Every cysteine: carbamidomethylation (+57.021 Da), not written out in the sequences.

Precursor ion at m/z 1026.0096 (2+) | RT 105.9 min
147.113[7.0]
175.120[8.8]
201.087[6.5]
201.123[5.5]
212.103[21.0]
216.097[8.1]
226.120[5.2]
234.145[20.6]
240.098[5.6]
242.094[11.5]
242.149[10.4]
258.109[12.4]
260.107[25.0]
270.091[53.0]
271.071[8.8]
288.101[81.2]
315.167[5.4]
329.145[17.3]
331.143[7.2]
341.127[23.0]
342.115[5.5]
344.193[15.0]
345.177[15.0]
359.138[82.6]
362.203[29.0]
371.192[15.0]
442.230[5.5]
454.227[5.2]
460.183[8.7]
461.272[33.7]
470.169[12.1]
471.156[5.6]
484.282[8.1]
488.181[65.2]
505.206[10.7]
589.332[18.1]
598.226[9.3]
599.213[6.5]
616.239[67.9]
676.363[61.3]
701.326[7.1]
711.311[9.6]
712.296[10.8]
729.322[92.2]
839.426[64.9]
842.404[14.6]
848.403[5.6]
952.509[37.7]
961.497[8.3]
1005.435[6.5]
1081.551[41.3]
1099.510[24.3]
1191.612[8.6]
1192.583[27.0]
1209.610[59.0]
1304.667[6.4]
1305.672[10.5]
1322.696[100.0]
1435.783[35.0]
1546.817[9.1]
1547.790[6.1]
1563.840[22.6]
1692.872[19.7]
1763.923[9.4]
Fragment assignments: nothing assigned
Call: none found
Measured neutral mass: 2050.005 Da

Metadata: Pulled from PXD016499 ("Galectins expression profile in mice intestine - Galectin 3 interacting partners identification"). The analysed material came from Mus musculus. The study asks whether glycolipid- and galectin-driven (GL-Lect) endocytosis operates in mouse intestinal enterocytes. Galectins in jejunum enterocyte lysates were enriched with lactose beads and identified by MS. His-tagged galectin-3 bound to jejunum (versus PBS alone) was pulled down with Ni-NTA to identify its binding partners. Conditions of this sample: strain: C57BL/6; material: jejunum enterocytes. Peptides were produced with trypsin as the protease. The technique used to fragment the peptides was HCD.